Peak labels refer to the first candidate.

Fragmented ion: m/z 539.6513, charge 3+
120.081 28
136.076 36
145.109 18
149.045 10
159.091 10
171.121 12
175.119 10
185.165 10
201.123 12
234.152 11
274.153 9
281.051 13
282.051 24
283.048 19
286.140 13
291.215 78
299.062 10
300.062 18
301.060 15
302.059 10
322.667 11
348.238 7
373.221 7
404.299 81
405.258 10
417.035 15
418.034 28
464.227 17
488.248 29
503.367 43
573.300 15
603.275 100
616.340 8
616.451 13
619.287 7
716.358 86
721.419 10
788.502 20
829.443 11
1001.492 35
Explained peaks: y1 +K(itraq4) at 291.22, y2 +L at 404.30, y3 +V at 503.37, y4 +I at 616.45, y6 +GD at 788.50, b1 +(itraq4)-E at 274.15, b2 +V at 373.22, b3 +D at 488.25, b4 +D at 603.28, b5 +L at 716.36, b6 +I at 829.44, b8 +GD at 1001.49, internal-IGD at 286.14, intact tag at 145.11
Leading candidate: (itraq4)-EVDDLIGDIVLK(itraq4) (prob. 0.99)
Modifications: an iTRAQ 4-plex tag on the N-terminus and an iTRAQ 4-plex tag on K12
Formula: C67[13C]6H125N15[15N]2O23
Backbone bonds with an ion: 10 of 11
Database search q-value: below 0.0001
Protein: Bis(5'-adenosyl)-triphosphatase enpp4 (Enpp4, Q8BTJ4)
Protein positions: 212-223
Species: Mus musculus
Residues the ladder does not order: G7-D8

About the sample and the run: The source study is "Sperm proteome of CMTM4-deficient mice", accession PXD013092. Sample species: Mus musculus. The sample: material: sperm; itraq mix: Cmtm4 knockout and wild type. Proteins were proteolysed with trypsin. Mass spectrometer: Q Exactive.